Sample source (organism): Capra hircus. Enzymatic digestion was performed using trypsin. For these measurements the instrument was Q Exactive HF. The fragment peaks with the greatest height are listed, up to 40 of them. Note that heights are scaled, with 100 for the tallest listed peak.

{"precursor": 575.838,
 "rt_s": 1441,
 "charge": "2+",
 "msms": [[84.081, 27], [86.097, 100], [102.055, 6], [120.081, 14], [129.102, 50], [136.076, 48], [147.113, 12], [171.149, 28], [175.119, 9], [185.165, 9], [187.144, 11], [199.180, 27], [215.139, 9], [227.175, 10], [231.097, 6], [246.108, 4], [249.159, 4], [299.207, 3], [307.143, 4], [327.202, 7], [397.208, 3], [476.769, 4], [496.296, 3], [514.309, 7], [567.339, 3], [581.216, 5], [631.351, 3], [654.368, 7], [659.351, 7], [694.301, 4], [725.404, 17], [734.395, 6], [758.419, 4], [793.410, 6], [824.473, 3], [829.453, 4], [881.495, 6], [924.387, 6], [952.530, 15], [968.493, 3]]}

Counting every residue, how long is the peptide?
A total of 12 residues.

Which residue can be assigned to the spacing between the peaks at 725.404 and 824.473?
Subtraction gives 99.069, which matches the residue mass of valine (V) (99.068).

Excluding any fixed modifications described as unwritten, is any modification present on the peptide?
The answer is no.

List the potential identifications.
VVAGVASALAHR
Match confidence: firm

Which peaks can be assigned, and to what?
86.097 imm(L/I), 171.149 a2, 175.119 y1, 299.207 a4, 327.202 b4, 476.769 y10²⁺, 496.296 y4, 567.339 y5, 654.368 y6, 725.404 y7, 824.473 y8, 881.495 y9, 952.530 y10